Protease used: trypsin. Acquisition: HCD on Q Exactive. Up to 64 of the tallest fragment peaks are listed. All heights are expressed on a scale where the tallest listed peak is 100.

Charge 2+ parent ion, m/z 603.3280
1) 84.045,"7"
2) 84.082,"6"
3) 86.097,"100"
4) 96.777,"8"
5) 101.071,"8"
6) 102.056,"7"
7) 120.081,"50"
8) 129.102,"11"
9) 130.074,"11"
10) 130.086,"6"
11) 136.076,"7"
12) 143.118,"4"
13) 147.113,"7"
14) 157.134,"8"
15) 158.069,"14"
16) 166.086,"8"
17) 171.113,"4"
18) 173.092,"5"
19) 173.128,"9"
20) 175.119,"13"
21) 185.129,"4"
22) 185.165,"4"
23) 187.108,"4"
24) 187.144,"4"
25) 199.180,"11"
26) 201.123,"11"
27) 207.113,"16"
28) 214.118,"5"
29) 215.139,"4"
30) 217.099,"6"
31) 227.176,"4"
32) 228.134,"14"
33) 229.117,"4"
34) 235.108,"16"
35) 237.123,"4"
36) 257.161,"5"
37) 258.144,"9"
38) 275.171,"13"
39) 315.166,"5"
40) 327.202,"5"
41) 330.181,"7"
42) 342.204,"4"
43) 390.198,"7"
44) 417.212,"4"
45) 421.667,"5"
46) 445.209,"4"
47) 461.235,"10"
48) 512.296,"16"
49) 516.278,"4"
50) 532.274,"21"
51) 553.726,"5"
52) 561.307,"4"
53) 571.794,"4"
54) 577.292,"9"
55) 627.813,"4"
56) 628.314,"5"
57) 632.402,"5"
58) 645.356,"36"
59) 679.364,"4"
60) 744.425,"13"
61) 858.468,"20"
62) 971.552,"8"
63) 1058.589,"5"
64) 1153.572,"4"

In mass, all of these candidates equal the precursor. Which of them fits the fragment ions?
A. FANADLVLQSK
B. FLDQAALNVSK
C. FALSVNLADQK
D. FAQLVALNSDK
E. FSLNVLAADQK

E, sequence FSLNVLAADQK.

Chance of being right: 99%
Interpreted peaks:
Imm-L/I	86.097
Imm-F	120.081
y(6)	645.356
y(5)	532.274
y(8)	858.468
a(2)	207.113
b(2)	235.108
LN internal	228.134
y(2)	275.171
y(7)	744.425
y(1)-H2O	129.102
SL internal	201.123
y(4)	461.235
y(2)-NH3	258.144
SL-CO internal	173.128
y(9)	971.552
LA-CO internal	157.134
Imm-Q	101.071
b(3)-H2O	330.181
Imm-Q-NH3	84.045
y(1)	147.113
y(3)	390.198
Imm-K-NH3	84.082
b(2)-H2O	217.099
y(1)-NH3	130.086
LNV internal	327.202
y(10)	1058.589
y(2)-H2O	257.161
SLN internal	315.166
NV internal	214.118
b(4)-NH3	445.209
b(5)	561.307
LA internal	185.129